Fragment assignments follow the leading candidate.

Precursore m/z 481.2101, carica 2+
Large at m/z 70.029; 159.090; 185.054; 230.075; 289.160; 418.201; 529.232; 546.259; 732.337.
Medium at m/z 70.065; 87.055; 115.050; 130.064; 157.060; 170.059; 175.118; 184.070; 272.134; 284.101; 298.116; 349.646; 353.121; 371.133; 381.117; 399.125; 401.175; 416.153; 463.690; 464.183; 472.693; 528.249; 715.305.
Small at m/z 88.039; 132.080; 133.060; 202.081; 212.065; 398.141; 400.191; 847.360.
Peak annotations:
- y1, 175.118
- y2, 289.160
- y3, 418.201
- y4, 546.259
- y5, 732.337
- y6, 847.360
- b2, 230.075
- b3, 416.153
- y2-NH3, 272.134
- y3-H2O, 400.191
- y3-NH3, 401.175
- y4-H2O, 528.249
- y4-NH3, 529.232
- y5-NH3, 715.305
- b2-H2O, 212.065
- b3-H2O, 398.141
- b3-NH3, 399.125
- a1, 87.055
- a2, 202.081
- precursor-NH3++, 472.693
- immonium W, 159.090
Proposed peptide: NN(+0.98)WQENR - 65%; N(+0.98)NWQENR - 35%

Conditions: The sample was prepared from Xenopus tropicalis. Experimental condition: material: whole embryo lysate, soluble fraction; genotype: mink1 crispant; treatment: Cas9 with mink1 sgRNA injection; time: stage 12. What were the spectra measured on? LTQ Orbitrap Elite.